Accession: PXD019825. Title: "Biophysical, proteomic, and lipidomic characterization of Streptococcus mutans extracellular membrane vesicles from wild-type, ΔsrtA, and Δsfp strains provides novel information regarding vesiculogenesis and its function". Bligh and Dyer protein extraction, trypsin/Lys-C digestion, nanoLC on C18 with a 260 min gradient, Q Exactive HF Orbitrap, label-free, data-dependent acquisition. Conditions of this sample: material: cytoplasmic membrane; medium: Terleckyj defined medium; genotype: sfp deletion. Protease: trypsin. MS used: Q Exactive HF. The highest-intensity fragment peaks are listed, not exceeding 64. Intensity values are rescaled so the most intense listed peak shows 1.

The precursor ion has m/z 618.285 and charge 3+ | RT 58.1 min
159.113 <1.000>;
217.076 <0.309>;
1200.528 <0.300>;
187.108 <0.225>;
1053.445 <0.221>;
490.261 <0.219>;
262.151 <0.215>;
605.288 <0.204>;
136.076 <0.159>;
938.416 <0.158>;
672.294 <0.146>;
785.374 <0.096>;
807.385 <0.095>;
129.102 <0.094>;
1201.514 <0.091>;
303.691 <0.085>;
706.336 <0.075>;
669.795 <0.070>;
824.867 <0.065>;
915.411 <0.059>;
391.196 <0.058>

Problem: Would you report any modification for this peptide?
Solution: Modifications to report: none.

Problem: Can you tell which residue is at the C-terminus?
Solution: Arginine, symbol R.

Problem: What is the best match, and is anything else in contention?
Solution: SVETVHFDMTTDVESR, secure

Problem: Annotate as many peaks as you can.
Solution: a(2) 159.113; y(10) 1200.528; b(2) 187.108; y(9) 1053.445; y(4) 490.261; y(2) 262.151; y(5) 605.288; y(8) 938.416; y(7) 807.385; y(6) 706.336; y(14)-H2O++ 824.867; b(8) 915.411; y(3) 391.196

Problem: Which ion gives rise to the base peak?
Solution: Assignment for m/z 159.113: a(2), i.e. the first 2 residues (SV), charge 1+, minus CO.

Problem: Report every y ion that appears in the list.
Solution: y2, y3, y4, y5, y6, y7, y8, y9 and y10.